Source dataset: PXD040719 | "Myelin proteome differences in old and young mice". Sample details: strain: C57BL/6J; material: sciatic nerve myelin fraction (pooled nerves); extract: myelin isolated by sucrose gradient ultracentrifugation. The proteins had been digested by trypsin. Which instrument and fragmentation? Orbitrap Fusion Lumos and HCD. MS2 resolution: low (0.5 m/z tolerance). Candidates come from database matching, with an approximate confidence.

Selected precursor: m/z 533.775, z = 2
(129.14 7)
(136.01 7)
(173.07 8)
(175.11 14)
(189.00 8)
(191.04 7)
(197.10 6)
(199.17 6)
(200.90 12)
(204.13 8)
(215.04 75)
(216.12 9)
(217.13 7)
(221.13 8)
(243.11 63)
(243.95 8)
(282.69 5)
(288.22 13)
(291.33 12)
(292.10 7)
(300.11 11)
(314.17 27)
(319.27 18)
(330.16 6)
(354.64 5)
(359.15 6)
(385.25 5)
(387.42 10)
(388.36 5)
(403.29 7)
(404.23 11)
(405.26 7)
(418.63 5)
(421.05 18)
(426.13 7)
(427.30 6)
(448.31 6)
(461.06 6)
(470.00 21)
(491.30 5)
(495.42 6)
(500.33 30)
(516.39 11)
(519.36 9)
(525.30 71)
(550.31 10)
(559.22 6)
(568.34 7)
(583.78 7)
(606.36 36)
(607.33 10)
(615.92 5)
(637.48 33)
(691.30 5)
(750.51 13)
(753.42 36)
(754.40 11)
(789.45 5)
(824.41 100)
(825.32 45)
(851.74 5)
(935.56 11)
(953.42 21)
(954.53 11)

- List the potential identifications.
  LEAFSDLSGK (secure)

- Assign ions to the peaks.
    204.13 y2 +GK
  291.33 y3 +S
  404.23 y4 +L
  519.36 y5 +D
  606.36 y6 +S
  753.42 y7 +F
  824.41 y8 +A
  953.42 y9 +E
  243.11 b2 +LE
  314.17 b3 +A
  129.14 y1-H2O
  215.04 a2
  607.33 y6 isotope
  754.40 y7 isotope
  825.32 y8 isotope
  954.53 y9 isotope

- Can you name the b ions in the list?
  b2 and b3.